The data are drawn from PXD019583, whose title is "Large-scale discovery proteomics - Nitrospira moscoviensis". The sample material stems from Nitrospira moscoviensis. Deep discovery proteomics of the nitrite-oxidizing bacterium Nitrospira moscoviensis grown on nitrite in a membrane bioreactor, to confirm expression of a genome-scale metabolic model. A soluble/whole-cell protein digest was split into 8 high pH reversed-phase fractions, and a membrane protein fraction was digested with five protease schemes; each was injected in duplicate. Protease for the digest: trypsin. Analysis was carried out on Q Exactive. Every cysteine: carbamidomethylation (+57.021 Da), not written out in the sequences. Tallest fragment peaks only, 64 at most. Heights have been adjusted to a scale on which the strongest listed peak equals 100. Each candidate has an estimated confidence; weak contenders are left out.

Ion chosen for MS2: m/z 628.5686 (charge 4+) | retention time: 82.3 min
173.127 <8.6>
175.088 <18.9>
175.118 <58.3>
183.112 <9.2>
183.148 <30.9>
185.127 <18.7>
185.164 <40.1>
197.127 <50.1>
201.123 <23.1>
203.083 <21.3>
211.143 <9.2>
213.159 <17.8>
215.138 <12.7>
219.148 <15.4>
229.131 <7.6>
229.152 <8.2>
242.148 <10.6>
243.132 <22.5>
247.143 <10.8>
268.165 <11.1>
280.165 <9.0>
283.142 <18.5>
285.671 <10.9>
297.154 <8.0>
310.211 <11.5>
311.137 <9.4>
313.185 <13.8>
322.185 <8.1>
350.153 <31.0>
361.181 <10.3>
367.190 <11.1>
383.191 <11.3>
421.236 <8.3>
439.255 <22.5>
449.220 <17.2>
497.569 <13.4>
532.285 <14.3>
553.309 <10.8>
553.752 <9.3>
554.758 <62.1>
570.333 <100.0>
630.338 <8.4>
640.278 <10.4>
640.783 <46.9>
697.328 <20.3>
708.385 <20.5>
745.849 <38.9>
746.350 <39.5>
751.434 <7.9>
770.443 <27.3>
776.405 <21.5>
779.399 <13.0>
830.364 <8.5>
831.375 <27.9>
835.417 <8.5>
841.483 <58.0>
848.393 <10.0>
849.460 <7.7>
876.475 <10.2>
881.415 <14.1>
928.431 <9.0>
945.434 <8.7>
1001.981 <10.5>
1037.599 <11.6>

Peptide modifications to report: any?
No, nothing to report.

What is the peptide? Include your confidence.
ALQPVIEVGNPLGDYPDRSWER - confident, 99%

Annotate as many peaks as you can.
175.118 = y1, 185.127 = b2, 268.165 = PLG internal, 310.211 = PVI internal, 313.185 = b3, 367.190 = y5++, 383.191 = PLGD internal, 439.255 = PVIE internal, 497.569 = y12+++, 554.758 = y8++, 640.783 = y10++, 697.328 = y11++, 745.849 = y12++, 746.350 = y12++ isotope, 751.434 = b7, 831.375 = y14++, 848.393 = y6, 928.431 = y7-NH3, 945.434 = y16++, 1001.981 = y17++

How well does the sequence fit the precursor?
Since the calculated m/z is 628.5711, the error works out to -4.0 ppm.

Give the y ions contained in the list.
y1, y5, y6, y8, y10, y11, y12, y14, y16 and y17.

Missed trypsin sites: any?
Yes; the enzyme missed 1, after R18.

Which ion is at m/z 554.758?
Ion y8++ is the peak at m/z 554.758: the last 8 residues (YPDRSWER), charge 2+.